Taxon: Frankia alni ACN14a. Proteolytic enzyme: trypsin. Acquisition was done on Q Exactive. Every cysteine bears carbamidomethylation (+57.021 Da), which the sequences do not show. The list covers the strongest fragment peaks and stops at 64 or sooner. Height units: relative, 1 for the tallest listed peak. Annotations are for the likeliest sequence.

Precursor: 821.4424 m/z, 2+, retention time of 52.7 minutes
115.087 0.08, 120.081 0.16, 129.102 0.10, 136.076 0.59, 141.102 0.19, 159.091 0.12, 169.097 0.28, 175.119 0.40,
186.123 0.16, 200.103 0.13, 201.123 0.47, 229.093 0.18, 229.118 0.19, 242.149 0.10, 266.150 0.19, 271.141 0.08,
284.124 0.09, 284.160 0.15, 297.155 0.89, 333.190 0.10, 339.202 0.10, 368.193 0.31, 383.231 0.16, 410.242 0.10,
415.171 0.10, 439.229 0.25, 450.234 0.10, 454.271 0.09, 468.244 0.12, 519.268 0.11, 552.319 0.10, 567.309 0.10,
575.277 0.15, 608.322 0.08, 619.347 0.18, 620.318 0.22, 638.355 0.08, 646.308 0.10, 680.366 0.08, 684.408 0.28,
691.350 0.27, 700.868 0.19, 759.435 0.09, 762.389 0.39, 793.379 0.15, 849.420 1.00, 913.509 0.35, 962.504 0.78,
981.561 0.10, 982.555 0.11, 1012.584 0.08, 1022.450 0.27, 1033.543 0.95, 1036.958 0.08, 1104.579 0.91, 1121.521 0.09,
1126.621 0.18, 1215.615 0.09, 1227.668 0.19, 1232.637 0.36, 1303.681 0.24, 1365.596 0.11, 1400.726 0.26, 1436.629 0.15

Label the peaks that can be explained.
m/z 175.119: y1 +R
m/z 333.190: y3 +SA
m/z 519.268: y4 +W
m/z 620.318: y5 +T
m/z 691.350: y6 +A
m/z 762.389: y7 +A
m/z 849.420: y8 +S
m/z 962.504: y9 +L
m/z 1033.543: y10 +A
m/z 1104.579: y11 +A
m/z 1232.637: y12 +Q
m/z 1303.681: y13 +A
m/z 1400.726: y14 +P
m/z 700.868: y14++
m/z 242.149: b3 +AGL
m/z 339.202: b4 +P
m/z 410.242: b5 +A
m/z 680.366: b8 +QAA
m/z 1215.615: y12-NH3
m/z 141.102: PA-CO internal
m/z 169.097: PA internal
m/z 200.103: AQ internal
m/z 201.123: LS internal
m/z 271.141: AQA internal
m/z 297.155: PAQ internal
m/z 368.193: PAQA internal
m/z 439.229: PAQAA internal
m/z 159.091: W immonium

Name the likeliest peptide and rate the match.
1) AGLPAQAALSAATWSAR (prob. 99%)
Further peaks fit a co-eluting peptide: DLYAEADLHADEVGGDFAAEAER [z=3] - b2 229.118, y5 575.277, y7 793.379, y10 1022.450, y11 1121.521, y13 1365.596, y14 1436.629